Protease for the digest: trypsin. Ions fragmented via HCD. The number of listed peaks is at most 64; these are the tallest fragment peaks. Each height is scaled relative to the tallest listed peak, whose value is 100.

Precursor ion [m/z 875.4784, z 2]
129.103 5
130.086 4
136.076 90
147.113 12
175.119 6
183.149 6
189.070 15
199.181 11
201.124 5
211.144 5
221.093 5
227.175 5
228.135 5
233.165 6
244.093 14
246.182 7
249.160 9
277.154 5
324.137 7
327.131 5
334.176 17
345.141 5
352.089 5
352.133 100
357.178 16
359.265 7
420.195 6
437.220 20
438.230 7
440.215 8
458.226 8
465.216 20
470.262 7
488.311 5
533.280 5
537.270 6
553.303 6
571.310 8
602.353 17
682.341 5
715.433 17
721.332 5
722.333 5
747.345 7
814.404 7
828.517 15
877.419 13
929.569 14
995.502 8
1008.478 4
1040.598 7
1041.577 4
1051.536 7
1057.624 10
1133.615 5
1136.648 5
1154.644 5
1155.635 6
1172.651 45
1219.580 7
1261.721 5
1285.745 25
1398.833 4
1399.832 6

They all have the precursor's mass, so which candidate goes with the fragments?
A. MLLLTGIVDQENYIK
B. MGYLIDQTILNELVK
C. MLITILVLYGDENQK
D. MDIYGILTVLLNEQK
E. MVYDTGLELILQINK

Select B (MGYLIDQTILNELVK). The matched b and y ions number 1 for A, 15 for B, 1 for C, 2 for D and 1 for E.

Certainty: secure, 99%
Ions assigned: y1 = 147.11 | y2 = 246.18 | y3 = 359.27 | y4 = 488.31 | y5 = 602.35 | y6 = 715.43 | y7 = 828.52 | y8 = 929.57 | y9 = 1057.62 | y10 = 1172.65 | y11 = 1285.75 | y12 = 1398.83 | b2 = 189.07 | b3 = 352.13 | b4 = 465.22 | y1-H2O = 129.10 | y1-NH3 = 130.09 | y9-NH3 = 1040.60 | y10-H2O = 1154.64 | y10-NH3 = 1155.64 | a3 = 324.14 | a4 = 437.22 | int(LI-CO) = 199.18 | int(GY) = 221.09 | int(LI) = 227.18 | int(LN) = 228.14 | int(DQ) = 244.09 | int(YL-CO) = 249.16 | int(YL) = 277.15 | int(DQT-H2O) = 327.13 | int(GYL) = 334.18 | int(DQT) = 345.14 | int(IDQ) = 357.18 | int(IDQT) = 458.23 | int(LIDQ) = 470.26 | imm Y = 136.08 | y12 iso1 = 1399.83